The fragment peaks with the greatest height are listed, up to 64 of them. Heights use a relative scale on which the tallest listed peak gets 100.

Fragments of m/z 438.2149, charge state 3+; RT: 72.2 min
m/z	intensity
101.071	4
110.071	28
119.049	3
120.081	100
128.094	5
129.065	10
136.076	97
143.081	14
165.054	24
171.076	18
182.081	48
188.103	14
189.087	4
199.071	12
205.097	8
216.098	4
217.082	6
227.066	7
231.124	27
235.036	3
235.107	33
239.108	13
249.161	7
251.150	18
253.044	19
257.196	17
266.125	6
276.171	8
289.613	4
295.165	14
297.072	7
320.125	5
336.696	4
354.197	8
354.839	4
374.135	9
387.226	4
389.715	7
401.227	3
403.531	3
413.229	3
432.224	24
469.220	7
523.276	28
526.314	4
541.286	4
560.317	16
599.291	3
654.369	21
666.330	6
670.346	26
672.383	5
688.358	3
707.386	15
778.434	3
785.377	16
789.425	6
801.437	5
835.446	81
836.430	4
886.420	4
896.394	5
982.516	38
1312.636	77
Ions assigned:
182.081,y1 +Y
295.165,y2 +L
432.224,y3 +H
560.317,y4 +K
707.386,y5 +F
354.197,y5 2+
389.715,y6 2+ +A
835.446,y7 +G
982.516,y8 +F
216.098,b2 +NT
199.071,b2-NH3
188.103,a2
1312.636,precursor
101.071,int GA-CO
129.065,int GA
189.087,int TD-CO
205.097,int FG
217.082,int TD
251.150,int HL
276.171,int FK
320.125,int DFG
413.229,int FKH
526.314,int FKHL
110.071,H immonium
120.081,F immonium
136.076,Y immonium
Proposed peptides: {"NTDFGAFKHLY": "firm"}
Elemental formula: C62H85N15O17
Intensity explained: 63%
Bond coverage: 9 of 10
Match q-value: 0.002
Protein match: Mitochondrial protein C2orf69 (C2orf69, Q8N8R5)
Residues: 178-188
Protein's organism: Homo sapiens
Measured neutral mass: 1311.623 Da
Residues the ladder does not order: N1-T2

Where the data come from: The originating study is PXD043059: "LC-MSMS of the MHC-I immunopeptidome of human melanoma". Species sampled: Homo sapiens. Sample details: extract: MHC class I immunoprecipitated peptides. There was no protease digestion in this experiment. These spectra were measured on orbitrap.